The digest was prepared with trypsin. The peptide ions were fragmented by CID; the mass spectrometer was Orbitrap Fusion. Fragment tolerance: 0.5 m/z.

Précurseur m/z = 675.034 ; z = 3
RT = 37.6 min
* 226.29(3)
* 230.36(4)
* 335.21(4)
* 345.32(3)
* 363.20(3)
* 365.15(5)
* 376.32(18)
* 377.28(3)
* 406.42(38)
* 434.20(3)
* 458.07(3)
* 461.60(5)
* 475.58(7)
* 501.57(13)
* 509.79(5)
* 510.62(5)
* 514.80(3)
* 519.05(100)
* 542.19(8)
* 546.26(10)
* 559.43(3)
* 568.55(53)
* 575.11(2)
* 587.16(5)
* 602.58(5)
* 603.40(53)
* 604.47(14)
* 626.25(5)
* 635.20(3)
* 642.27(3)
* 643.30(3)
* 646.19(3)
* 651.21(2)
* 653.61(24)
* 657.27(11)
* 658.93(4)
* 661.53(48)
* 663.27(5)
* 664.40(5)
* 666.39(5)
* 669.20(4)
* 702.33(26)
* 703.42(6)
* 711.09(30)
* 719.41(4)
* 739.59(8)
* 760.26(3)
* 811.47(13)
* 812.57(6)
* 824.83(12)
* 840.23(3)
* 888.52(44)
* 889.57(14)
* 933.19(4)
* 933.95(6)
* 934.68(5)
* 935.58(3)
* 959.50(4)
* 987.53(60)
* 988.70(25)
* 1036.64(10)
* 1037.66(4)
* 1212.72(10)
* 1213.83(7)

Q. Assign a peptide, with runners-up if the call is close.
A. [+229.1629]-DLEDGEVPQHAGK[+42.0106]K[+229.1629]
Confidence: 99%
Not ruled out: none

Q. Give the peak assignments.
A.
m/z 345.32: b1+
m/z 376.32: y1+
m/z 377.28: y1+ 13C
m/z 406.42: y5++
m/z 519.05: y7++
m/z 546.26: y2+
m/z 568.55: y8++
m/z 603.40: y3+
m/z 604.47: y3+ 13C
m/z 661.53: y10++
m/z 666.39: b10-H2O++
m/z 702.33: b4+
m/z 703.42: b4+ 13C
m/z 711.09: b11++
m/z 739.59: b12++
m/z 811.47: y5+
m/z 812.57: y5+ 13C
m/z 824.83: b13++
m/z 888.52: b6+
m/z 889.57: b6+ 13C
m/z 987.53: b7+
m/z 988.70: b7+ 13C
m/z 1036.64: y7+
m/z 1037.66: y7+ 13C
m/z 1212.72: b9+
m/z 1213.83: b9+ 13C

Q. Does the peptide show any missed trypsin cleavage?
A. None present.